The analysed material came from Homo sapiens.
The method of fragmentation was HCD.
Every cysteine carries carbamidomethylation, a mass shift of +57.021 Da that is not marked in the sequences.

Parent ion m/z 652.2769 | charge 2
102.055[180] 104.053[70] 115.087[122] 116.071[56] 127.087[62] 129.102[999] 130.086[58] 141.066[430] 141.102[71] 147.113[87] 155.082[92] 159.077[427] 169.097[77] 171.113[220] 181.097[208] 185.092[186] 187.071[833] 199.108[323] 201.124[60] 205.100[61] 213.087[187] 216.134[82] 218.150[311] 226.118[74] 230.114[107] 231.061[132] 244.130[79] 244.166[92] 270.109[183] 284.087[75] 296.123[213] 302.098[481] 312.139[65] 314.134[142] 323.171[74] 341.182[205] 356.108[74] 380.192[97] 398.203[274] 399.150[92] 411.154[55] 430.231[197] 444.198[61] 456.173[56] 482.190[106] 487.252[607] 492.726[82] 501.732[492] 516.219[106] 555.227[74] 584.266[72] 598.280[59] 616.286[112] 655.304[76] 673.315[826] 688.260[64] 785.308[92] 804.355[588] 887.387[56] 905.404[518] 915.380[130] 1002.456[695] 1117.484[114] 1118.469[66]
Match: ADDPTMGEGPDKA
Probability correct: 0.99
Other candidates: n/a
Modified residues: none
Elemental formula: C52H82N14O23S
Theoretical neutral mass: 1302.5398 Da
Intensity explained: 74%
Species: Homo sapiens
Residues the ladder does not order: A1-D2, P10-D11, K12-A13
Ion assignments:
immonium E 102.06
immonium M 104.05
internal-GP-CO 127.09
internal-GP 155.08
a2+ 159.08
internal-PT-CO 171.11
internal-PT-H2O 181.10
internal-DP-CO 185.09
b2+ 187.07
internal-PT 199.11
y2-NH3+ 201.12
internal-DP 213.09
internal-DK-CO 216.13
y2+ 218.15
internal-DD 231.06
internal-DK 244.13
internal-GPD 270.11
b3-H2O+ 284.09
internal-DPT-H2O 296.12
b3+ 302.10
internal-DPT 314.13
internal-PDK 341.18
internal-GPDK 398.20
b4+ 399.15
y4+ 430.23
y9-H2O++ 444.20
b5-H2O+ 482.19
y5+ 487.25
y10-H2O++ 492.73
y10++ 501.73
y6-H2O+ 598.28
y7-H2O+ 655.30
y7+ 673.32
b7+ 688.26
y8+ 804.36
y9-H2O+ 887.39
y9+ 905.40
y10+ 1002.46
y11+ 1117.48